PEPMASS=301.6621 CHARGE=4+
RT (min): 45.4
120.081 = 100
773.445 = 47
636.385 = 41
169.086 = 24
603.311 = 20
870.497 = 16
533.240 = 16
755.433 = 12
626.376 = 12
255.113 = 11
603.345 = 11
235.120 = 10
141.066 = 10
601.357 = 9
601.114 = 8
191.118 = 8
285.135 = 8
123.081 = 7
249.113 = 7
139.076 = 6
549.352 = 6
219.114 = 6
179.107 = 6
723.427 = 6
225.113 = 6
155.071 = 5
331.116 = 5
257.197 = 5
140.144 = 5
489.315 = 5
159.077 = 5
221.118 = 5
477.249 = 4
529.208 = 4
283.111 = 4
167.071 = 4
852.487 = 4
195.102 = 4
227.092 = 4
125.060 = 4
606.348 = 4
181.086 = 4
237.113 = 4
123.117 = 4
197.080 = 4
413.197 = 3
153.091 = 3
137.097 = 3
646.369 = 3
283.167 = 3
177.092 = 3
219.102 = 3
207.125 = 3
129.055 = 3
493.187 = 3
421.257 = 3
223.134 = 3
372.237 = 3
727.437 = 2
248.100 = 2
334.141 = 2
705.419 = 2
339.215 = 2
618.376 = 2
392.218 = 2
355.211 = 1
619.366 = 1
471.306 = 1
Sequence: FADPHSKRVF (prob. 0.99)
Modifications: none | Molecular formula: C56H82N16O14 | Calculated mass: 1202.6196 Da | Mass error: -0.3 ppm | Matched intensity: 48% | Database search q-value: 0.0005 | Organism: Homo sapiens | Residues the ladder does not order: F1-A2, R8-F10
Peak assignments: 120.081 [Imm-F], 191.118 [a2], 207.125 [int PH-CO], 219.114 [b2], 235.120 [int PH], 334.141 [b3], 372.237 [int SKR], 421.257 [y3], 471.306 [int SKRV], 549.352 [y4], 606.348 [int PHSKR], 618.376 [y5-H2O], 636.385 [y5], 705.419 [int PHSKRV], 755.433 [y6-H2O], 773.445 [y6], 852.487 [y7-H2O], 870.497 [y7]

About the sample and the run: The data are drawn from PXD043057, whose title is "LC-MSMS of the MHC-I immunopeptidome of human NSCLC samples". The sample derives from Homo sapiens. Conditions of this sample: material: lung tumor tissue; clinical group: non-small cell lung carcinoma; extract: MHC class I immunoprecipitation (W6/32), eluted peptides. The analysis was done without digesting the sample with a protease. Spectra from orbitrap.